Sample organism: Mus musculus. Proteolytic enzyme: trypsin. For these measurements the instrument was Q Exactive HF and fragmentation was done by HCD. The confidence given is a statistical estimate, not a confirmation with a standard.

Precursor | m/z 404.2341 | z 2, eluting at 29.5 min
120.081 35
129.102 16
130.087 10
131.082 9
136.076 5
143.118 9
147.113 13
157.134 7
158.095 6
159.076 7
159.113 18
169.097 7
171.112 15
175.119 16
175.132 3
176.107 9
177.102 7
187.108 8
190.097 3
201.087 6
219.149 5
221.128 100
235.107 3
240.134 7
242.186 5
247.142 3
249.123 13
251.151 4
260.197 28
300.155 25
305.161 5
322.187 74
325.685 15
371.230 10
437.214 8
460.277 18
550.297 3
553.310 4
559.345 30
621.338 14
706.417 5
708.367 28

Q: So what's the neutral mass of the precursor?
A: The value is 806.454 Da, the product of (m/z − 1.00728) and 2.

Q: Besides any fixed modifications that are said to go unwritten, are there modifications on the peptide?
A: Negative.

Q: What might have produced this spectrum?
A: TFVAELK
Confidence: 99%
Other candidates: none

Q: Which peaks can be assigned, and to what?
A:
imm. F 120.08
y1-H2O 129.10
y1-NH3 130.09
internal VA-CO 143.12
y1 147.11
internal VA 171.11
internal AE 201.09
internal FV-CO 219.15
a2 221.13
y2-H2O 242.19
internal FV 247.14
b2 249.12
y2 260.20
internal VAE 300.16
y3-H2O 371.23
y4 460.28
y5 559.35
y6 706.42

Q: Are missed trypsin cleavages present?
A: None present.

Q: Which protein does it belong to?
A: Malate dehydrogenase, mitochondrial (Mdh2, P08249), residues 179 to 185.

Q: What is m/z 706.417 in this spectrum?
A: m/z 706.417 is identified as y6, representing the last 6 residues (FVAELK), charge 1+.